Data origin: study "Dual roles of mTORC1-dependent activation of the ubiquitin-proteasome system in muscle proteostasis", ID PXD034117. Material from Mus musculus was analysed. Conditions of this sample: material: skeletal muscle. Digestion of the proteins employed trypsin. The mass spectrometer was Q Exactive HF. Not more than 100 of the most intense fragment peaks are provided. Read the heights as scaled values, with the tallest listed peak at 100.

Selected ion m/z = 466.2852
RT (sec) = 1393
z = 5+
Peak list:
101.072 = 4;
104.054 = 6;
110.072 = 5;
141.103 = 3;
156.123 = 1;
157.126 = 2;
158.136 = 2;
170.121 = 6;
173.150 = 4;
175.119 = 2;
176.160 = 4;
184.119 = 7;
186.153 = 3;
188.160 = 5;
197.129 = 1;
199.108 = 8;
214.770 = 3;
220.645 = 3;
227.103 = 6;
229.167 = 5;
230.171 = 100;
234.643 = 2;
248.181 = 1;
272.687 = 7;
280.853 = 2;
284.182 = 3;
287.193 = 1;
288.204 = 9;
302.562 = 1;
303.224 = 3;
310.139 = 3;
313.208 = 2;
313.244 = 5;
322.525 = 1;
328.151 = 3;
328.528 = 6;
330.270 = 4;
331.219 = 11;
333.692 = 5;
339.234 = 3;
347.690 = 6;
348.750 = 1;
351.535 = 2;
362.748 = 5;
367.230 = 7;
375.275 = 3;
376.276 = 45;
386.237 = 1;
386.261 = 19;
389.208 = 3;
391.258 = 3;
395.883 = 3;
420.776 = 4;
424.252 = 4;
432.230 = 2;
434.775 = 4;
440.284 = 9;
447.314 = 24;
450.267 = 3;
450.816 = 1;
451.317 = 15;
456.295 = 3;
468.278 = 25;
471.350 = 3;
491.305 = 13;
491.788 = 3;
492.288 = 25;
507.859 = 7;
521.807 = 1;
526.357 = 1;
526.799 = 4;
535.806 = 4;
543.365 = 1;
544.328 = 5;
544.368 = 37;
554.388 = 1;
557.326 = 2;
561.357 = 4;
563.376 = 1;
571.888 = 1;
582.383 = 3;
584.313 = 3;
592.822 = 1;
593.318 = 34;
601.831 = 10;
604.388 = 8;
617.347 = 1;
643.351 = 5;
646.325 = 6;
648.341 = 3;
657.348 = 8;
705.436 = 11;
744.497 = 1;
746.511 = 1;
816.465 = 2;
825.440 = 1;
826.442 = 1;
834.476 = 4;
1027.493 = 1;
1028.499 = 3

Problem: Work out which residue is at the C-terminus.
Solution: Lysine, K.

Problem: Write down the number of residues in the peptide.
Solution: The peptide has 13 residues.

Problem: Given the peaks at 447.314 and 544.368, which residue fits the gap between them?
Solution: With a residue mass of 97.053, proline (P) matches the gap of 97.054.

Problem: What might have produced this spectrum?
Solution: [+229.1629]-HK[+229.1629]GSDSDQLK[+229.1629]PAK[+229.1629] (confidence 99%)

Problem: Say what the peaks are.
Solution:
  230.171 tag ion
  376.276 y1
  544.368 y3
  593.318 b7^2+
  492.288 b5^2+
  447.314 y2
  451.317 y4^2+
  657.348 b8^2+
  367.230 b1
  272.687 y3^2+
  507.859 y5^2+
  184.119 b1^2+
  328.528 b5^3+
  110.072 immonium H
  362.748 b2^2+
  535.806 b6^2+
  434.775 b4^2+
  101.072 immonium Q
  526.799 b6-H2O^2+
  584.313 b7-H2O^2+
  339.234 a1
  648.341 b8-H2O^2+
  391.258 b3^2+
  395.883 b7^3+
  571.888 y6^2+
  563.376 y6-NH3^2+
  617.347 int. K[+229.1629]GSD
  526.357 y3-H2O

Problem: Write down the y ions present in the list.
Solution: y1, y2, y3, y4, y5 and y6.